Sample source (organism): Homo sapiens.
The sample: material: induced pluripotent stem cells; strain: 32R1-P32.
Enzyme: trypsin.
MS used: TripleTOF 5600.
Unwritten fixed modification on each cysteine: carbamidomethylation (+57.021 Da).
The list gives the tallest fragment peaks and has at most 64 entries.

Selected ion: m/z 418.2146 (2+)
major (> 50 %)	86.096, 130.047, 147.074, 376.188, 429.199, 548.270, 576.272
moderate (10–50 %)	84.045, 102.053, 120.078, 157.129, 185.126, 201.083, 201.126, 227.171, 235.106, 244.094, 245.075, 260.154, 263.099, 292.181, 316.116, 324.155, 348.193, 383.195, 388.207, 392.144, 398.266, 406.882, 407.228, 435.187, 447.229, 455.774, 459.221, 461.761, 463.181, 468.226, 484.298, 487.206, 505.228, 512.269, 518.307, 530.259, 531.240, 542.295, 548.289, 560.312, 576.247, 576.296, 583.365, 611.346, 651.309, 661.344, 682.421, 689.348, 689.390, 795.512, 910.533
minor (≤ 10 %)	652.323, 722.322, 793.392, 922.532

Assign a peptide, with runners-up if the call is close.
LAEDFLQ (fairly high, 95%)

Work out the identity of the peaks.
y1	147.074
y3	407.228
y5	651.309
y6	722.322
b2	185.126
b4	429.199
b5	576.272
b6	689.348
y4-NH3	505.228
a5	548.270
AED internal	316.116
DFL internal	376.188
EDF internal	392.144
AEDF internal	463.181
immonium E-H2O	84.045
immonium L/I	86.096
immonium F	120.078

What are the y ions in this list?
y1, y3, y5 and y6.

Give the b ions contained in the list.
b2, b4, b5 and b6.

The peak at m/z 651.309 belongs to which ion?
The identity of the m/z 651.309 peak is y5: the last 5 residues (EDFLQ), charge 1+.